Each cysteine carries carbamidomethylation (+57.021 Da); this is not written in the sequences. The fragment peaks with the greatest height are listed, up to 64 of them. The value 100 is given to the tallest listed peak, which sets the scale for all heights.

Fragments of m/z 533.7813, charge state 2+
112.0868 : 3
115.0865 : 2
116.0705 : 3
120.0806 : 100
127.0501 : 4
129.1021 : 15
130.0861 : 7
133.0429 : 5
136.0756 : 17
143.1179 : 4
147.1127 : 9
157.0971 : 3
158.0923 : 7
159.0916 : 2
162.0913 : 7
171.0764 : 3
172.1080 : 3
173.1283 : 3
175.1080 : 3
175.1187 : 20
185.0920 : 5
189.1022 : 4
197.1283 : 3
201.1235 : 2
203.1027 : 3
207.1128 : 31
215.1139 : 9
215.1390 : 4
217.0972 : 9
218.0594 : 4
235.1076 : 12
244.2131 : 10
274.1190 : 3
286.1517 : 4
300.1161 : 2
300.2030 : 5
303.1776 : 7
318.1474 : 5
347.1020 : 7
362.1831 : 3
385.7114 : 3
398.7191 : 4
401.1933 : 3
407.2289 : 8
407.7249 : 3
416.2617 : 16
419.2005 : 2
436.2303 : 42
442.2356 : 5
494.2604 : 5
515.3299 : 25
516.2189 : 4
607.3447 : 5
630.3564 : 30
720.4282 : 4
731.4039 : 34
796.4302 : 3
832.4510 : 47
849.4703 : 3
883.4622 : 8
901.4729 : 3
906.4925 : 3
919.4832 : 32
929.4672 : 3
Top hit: FSTTDVIQR (prob. 99%)
Monoisotopic mass: 1065.5455 Da | Matched intensity: 62% | Bonds covered: 8 of 8 | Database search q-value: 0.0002 | Source protein: Uncharacterized protein (EHI_167700, C4M7Z1) | Position in protein: 563-571 | Species: Entamoeba histolytica | Precursor neutral mass: 1065.548 Da
Ions assigned: {"immonium R-NH3": 112.0868, "immonium F": 120.0806, "y1-NH3": 158.0923, "int. TT-CO": 175.1080, "y1": 175.1187, "int. TT-H2O": 185.0920, "int. TT": 203.1027, "a2": 207.1128, "b2-H2O": 217.0972, "b2": 235.1076, "y2-NH3": 286.1517, "y2": 303.1776, "b3-H2O": 318.1474, "y7-H2O(2+)": 407.7249, "y3": 416.2617, "y4": 515.3299, "y5": 630.3564, "y6": 731.4039, "y7": 832.4510, "y8-H2O": 901.4729, "y8": 919.4832}
Further peaks fit a co-eluting peptide: CGEILSPYK (2+), giving y1 147.1127, b2 218.0594, b3 347.1020, y3 407.2289, y4 494.2604, y5 607.3447, y6 720.4282, y7 849.4703, y8 906.4925

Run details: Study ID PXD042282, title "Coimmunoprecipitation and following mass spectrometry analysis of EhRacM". Origin (species): Entamoeba histolytica HM-1:IMSS. The protease used was trypsin. Acquisition was done on Orbitrap Fusion Lumos.